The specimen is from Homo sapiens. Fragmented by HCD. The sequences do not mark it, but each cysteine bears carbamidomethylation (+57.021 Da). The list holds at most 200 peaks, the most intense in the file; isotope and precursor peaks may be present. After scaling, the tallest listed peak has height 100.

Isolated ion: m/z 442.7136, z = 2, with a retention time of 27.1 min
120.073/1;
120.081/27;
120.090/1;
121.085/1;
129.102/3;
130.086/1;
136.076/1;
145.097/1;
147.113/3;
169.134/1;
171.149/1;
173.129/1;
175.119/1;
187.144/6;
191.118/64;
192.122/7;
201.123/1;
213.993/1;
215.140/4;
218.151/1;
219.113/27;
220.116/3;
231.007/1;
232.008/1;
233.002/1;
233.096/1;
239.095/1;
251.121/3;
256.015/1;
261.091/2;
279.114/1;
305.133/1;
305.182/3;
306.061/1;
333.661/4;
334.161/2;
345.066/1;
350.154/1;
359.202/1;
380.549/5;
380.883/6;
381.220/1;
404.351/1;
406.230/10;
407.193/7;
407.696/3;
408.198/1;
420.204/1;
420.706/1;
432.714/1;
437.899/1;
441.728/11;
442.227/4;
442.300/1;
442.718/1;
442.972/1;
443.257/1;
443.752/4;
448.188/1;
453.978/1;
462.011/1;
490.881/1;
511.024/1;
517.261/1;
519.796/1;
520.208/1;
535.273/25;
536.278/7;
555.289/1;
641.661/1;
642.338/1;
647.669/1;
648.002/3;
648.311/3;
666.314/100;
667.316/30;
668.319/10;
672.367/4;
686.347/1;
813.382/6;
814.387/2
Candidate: AFMETSAK
Conf.: confident, 99%
Could also be: none in contention
Mods: none | Formula: C38H61N9O13S | Calculated monoisotopic mass: 883.4110 Da | Precursor error: +1.9 ppm | Explained intensity: 81% | Bonds covered: 7 of 7 | Precursor neutral mass: 883.413 Da | Residues the ladder does not order: none
Interpreted peaks: [(147.113, "y1"), (218.151, "y2"), (305.182, "y3"), (406.230, "y4"), (535.273, "y5"), (666.314, "y6"), (333.661, "y6(2+)"), (813.382, "y7"), (407.193, "y7(2+)"), (219.113, "b2"), (350.154, "b3"), (129.102, "y1-H2O"), (130.086, "y1-NH3"), (201.123, "y2-NH3"), (517.261, "y5-H2O"), (191.118, "a2"), (233.096, "int. ME-CO"), (251.121, "int. FM-CO"), (261.091, "int. ME"), (279.114, "int. FM"), (120.081, "Imm-F"), (121.085, "Imm-F 13C"), (192.122, "a2 13C"), (220.116, "b2 13C"), (334.161, "y6(2+) 13C"), (407.696, "y7(2+) 13C"), (408.198, "y7(2+) 13C2"), (536.278, "y5 13C"), (667.316, "y6 13C"), (668.319, "y6 13C2"), (814.387, "y7 13C")]